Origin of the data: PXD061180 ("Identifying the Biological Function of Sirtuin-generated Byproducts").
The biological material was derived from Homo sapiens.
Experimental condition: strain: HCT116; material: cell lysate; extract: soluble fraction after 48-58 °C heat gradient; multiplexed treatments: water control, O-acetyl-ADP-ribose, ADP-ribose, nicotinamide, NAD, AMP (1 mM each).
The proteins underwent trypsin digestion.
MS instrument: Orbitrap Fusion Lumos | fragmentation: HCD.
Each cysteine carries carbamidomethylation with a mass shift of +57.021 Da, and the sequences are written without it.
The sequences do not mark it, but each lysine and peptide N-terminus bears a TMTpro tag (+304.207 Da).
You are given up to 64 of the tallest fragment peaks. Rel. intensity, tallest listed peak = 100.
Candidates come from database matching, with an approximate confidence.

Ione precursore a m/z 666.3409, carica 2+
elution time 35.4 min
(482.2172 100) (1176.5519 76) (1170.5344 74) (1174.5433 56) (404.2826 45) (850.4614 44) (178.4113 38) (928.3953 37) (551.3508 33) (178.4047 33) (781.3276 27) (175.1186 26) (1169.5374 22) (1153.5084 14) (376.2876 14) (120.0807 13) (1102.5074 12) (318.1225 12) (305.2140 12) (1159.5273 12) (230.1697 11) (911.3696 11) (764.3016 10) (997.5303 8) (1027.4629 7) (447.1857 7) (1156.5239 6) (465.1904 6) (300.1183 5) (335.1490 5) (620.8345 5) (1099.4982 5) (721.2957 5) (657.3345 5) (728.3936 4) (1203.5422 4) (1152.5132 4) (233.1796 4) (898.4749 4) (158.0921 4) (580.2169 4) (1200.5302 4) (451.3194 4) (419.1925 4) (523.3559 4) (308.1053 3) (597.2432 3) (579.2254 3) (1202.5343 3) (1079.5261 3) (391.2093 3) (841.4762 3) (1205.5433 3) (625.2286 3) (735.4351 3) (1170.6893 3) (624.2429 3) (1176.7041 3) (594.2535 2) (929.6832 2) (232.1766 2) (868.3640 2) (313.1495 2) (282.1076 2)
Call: VFPSDFCR, high
Calculated monoisotopic mass: 1330.6664 Da; Intensity explained: 50%; Cleavages seen: 6 of 7; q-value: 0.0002; Source protein: Lysosome membrane protein 2 (SCARB2, Q14108); Protein positions: 268-275; Observed mass: 1330.667 Da; Specificity: one end was not made by the enzyme; Residues the ladder does not order: P3-S4
Explained peaks: y3 = 482.2172, b1 = 404.2826, b5 = 850.4614, y7 = 928.3953, b2 = 551.3508, y6 = 781.3276, y1 = 175.1186, a1 = 376.2876, immonium F = 120.0807, y2-NH3 = 318.1225, tag ion = 305.2140, y7-NH3 = 911.3696, y6-NH3 = 764.3016, b6 = 997.5303, int(FPSD) = 447.1857, y3-NH3 = 465.1904, int(PSD) = 300.1183, y2 = 335.1490, precursor-H2O++ = 657.3345, y1-NH3 = 158.0921, y4-NH3 = 580.2169, a2 = 523.3559, int(FC) = 308.1053, y4 = 597.2432, b4 = 735.4351, int(PSD-H2O) = 282.1076